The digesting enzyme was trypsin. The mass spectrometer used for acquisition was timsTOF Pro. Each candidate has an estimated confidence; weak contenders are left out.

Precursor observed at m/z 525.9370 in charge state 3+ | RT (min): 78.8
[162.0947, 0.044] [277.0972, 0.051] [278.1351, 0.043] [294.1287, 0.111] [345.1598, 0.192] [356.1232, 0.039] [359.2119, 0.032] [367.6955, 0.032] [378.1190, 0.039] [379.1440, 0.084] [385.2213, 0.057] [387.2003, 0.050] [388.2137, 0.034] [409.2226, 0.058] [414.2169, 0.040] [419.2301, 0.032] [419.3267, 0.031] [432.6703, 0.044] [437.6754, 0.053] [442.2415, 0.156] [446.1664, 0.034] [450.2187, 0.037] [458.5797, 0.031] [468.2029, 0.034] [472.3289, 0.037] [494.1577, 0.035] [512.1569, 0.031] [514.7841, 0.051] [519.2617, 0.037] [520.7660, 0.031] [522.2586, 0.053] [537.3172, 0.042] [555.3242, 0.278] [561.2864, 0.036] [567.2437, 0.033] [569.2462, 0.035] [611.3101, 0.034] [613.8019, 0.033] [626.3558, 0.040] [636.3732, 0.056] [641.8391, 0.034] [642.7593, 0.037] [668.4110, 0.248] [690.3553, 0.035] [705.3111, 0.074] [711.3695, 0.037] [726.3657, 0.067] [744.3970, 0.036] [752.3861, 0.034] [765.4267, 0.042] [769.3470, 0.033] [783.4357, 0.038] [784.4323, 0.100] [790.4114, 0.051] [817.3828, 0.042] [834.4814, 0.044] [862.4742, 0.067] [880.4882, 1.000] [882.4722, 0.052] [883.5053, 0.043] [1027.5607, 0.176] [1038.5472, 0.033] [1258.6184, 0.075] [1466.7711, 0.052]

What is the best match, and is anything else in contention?
GFLGC(pam)FPDIIGTHK
How sure: near certain

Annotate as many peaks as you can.
mz,ion
345.16,internal LGC(pam)
379.14,internal GC(pam)F
385.22,y3+
409.22,internal IGTH
442.24,y4+
537.32,y5-H2O+
555.32,y5+
668.41,y6+
765.43,y7-H2O+
783.44,y7+
862.47,y8-H2O+
880.49,y8+
1027.56,y9+
1258.62,y11+

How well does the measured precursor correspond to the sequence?
Referenced to the computed m/z of 525.9378, the error is -1.5 ppm.

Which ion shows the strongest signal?
The annotation at m/z 880.4882 is y8+, which stands for the last 8 residues (PDIIGTHK), charge 1+.